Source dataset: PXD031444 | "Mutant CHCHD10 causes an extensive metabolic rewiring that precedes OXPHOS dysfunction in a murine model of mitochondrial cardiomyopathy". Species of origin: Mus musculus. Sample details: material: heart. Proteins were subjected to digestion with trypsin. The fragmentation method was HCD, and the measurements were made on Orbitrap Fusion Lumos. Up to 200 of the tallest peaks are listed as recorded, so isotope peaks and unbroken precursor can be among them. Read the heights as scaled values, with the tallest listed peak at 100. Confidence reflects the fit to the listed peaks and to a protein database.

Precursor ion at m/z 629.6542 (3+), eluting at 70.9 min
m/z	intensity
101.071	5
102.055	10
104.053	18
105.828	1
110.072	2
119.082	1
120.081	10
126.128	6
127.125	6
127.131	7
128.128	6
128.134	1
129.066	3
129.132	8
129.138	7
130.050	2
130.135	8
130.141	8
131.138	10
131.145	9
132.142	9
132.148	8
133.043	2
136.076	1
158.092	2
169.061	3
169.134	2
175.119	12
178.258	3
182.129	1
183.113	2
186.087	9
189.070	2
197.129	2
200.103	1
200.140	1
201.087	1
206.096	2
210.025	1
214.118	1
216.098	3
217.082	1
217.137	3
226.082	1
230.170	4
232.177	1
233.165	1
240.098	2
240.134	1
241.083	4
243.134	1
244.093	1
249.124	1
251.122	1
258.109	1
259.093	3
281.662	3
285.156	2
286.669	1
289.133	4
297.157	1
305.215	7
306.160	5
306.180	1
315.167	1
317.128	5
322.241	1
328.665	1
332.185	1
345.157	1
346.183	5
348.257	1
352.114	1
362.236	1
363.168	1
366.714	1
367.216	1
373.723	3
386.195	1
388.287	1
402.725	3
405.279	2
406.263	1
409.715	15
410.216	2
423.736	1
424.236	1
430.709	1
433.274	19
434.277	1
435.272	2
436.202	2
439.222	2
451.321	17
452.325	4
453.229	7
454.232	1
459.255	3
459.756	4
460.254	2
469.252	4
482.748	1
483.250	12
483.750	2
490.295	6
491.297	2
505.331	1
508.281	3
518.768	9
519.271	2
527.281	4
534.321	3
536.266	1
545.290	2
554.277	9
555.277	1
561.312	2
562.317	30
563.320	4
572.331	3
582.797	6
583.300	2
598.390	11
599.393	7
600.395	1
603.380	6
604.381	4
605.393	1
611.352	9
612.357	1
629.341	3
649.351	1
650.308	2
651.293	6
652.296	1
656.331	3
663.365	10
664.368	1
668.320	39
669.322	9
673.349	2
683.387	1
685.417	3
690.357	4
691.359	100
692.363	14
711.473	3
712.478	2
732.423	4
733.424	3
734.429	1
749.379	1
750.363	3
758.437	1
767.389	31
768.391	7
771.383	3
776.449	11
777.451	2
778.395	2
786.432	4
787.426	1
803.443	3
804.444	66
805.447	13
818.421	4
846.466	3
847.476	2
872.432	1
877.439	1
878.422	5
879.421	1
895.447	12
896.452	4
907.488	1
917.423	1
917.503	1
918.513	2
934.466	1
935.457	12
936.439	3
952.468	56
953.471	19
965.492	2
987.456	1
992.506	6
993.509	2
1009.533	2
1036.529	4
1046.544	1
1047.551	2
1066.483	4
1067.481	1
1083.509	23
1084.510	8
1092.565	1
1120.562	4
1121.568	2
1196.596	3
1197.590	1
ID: (tmtpro)-QEELMGQVNTFMR - 99%
Mods: a TMTpro tag on the N-terminus; Chemical formula: C74[13C]7H132N20[15N]2O25S2; Monoisotopic mass: 1885.9351 Da; Matched intensity: 71%; Backbone bonds with an ion: 12 of 12; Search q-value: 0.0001
Peak annotations:
- y1, 175.119
- y2, 306.160
- y3, 453.229
- y4, 554.277
- y5, 668.320
- y6, 767.389
- y7, 895.447
- y8, 952.468
- y9, 1083.509
- y10, 1196.596
- b1, 433.274
- b2, 562.317
- b3, 691.359
- b4, 804.444
- b6, 992.506
- b7, 1120.562
- y1-17, 158.092
- y2-17, 289.133
- y3-17, 436.202
- y4-18, 536.266
- y5-18, 650.308
- y5-17, 651.293
- y6-18, 749.379
- y6-17, 750.363
- y7-18, 877.439
- y7-17, 878.422
- y7-18(2+), 439.222
- y8-18, 934.466
- y9-17, 1066.483
- b2-17, 545.290
- b3-18, 673.349
- b4-18, 786.432
- a1, 405.279
- a2, 534.321
- a3, 663.365
- a4, 776.449
- a7, 1092.565
- internal-GQ, 186.087
- internal-MG, 189.070
- internal-VN, 214.118
- internal-NT, 216.098
- internal-EE-18, 241.083
- internal-EL, 243.134
- internal-TF, 249.124
- internal-EE, 259.093
- internal-GQV, 285.156
- internal-VNT-18, 297.157
- internal-VNT, 315.167
- internal-MGQ, 317.128
- internal-NTF-18, 345.157
- internal-NTF, 363.168
- Q immonium, 101.071
- E immonium, 102.055
- M immonium, 104.053
- F immonium, 120.081
- tag ion, 305.215
- reporter ion, 126.128
- reporter ion, 127.125
- reporter ion, 127.131
- reporter ion, 128.128
- reporter ion, 128.134
- reporter ion, 129.132
- reporter ion, 129.138
- reporter ion, 130.135
- reporter ion, 130.141
- reporter ion, 131.138
- reporter ion, 131.145
- reporter ion, 132.142
- reporter ion, 132.148
- b1+i, 434.277
- y3+i, 454.232
- y4+i, 555.277
- b2+i, 563.320
- y5-17+i, 652.296
- a3+i, 664.368
- y5+i, 669.322
- b3+i, 692.363
- y6+i, 768.391
- a4+i, 777.451
- b4+i, 805.447
- y7-17+i, 879.421
- y7+i, 896.452
- y8+i, 953.471
- b6+i, 993.509
- y9-17+i, 1067.481
- y9+i, 1084.510
- b7+i, 1121.568
- y10+i, 1197.590
Further peaks fit a co-eluting peptide: (tmtpro)-GQLENAEQLFK(tmtpro), 3+, precursor 629.03. Ions: y1 451.321, b2 490.295, y2 598.390, b3 603.380, y3 711.473, b4 732.423, b5 846.466, b6 917.503, b7 1046.544